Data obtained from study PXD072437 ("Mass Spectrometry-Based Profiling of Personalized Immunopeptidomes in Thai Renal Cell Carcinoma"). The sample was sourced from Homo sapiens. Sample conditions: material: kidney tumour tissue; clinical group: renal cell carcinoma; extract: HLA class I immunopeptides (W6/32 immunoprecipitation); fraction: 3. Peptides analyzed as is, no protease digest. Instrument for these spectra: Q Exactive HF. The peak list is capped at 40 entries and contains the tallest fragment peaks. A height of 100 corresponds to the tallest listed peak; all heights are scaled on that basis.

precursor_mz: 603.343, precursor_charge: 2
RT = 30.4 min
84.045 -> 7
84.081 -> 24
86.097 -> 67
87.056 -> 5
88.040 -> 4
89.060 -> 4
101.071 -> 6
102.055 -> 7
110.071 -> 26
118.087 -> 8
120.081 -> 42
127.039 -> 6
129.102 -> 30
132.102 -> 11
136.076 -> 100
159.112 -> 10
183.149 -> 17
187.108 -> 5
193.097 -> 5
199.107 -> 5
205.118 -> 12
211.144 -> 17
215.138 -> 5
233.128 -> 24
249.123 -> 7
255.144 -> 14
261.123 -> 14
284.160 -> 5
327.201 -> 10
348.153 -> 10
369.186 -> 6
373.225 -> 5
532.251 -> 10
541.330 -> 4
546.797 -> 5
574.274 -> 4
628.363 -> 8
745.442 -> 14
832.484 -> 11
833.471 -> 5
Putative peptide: LPYSPTKTLSV (very high)
PTMs: none | Matched intensity: 63% | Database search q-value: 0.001 | From protein: GTPase-activating Rap/Ran-GAP domain-like protein 3 (GARNL3, Q5VVW2) | Location: 153-163 | Stretches of unproven order: P5-L9
Ions assigned: K-17 immonium (84.08), L/I immonium (86.10), y1 (118.09), Y immonium (136.08), a2 (183.15), y2-18 (187.11), int(PT) (199.11), y2 (205.12), b2 (211.14), int(TL) (215.14), int(PY-28) (233.13), int(PY) (261.12), int(PTK) (327.20), int(PYS) (348.15), y7(2+) (373.23), int(PTKTL) (541.33), y10(2+) (546.80), int(PTKTLS) (628.36), y7 (745.44), y8 (832.48)